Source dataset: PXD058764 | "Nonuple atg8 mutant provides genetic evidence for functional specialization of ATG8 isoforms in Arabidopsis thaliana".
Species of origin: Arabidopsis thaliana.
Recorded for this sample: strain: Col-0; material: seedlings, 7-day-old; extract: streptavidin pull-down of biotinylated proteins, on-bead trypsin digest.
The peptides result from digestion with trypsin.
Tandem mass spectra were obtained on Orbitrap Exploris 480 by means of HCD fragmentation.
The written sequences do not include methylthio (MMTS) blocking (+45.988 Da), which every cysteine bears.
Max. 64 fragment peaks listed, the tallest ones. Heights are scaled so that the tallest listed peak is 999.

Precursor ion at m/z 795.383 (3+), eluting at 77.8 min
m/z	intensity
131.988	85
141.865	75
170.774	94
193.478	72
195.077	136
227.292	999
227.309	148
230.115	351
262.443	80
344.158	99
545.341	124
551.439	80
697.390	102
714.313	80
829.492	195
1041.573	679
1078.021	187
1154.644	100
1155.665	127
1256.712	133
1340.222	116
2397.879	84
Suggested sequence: TQNCEIEQHTLPDGQVISIGR
How sure: probable, 90%
Modified residues: only the fixed ones
Theoretical neutral mass: 2383.1260 Da
Bonds covered: 5 of 20
Protein match: Actin-related protein 7 (ARP7, Q8L4Y5)
Species: Arabidopsis thaliana
Measured neutral mass: 2383.127 Da
Order taken from the database: T1-Q2, C4-L11, P12-D13, G14-V16, I17-R21
Annotated peaks: 230.115 [b2], 344.158 [b3], 545.341 [y5], 829.492 [y8], 1041.573 [y10], 1078.021 [y19 2+]